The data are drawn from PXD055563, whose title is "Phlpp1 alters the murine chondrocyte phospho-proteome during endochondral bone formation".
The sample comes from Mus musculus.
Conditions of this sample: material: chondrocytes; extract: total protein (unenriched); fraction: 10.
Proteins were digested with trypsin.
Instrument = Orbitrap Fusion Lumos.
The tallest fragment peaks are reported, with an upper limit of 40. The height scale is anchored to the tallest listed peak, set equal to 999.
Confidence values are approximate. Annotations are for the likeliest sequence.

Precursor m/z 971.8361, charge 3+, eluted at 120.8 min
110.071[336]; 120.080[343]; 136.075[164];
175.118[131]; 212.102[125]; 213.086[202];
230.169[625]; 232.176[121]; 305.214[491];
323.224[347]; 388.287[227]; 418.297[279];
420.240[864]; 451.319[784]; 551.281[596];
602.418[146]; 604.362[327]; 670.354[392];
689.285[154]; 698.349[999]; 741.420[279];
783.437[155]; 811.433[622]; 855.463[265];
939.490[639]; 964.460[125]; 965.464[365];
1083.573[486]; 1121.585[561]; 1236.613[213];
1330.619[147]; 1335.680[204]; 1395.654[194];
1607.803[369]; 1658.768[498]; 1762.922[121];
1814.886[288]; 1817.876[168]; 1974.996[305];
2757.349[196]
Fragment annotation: {"451.319": "y1", "1236.613": "y8", "1335.680": "y9", "1762.922": "y13", "1974.996": "y15", "420.240": "b1", "551.281": "b2", "698.349": "b3", "811.433": "b4", "939.490": "b5", "1814.886": "b13", "670.354": "a3", "783.437": "a4", "213.086": "internal PD", "120.080": "F immonium", "305.214": "intact tag"}
Rank 1: [+304.2071]-DMFLQPDLNSLVDFSTANQK[+304.2071] with a sodium ion in place of a proton (+21.982 Da) (unlocalised) - 90%
Protein: Myb-binding protein 1A (Mybbp1a, Q7TPV4); Residues: 410-429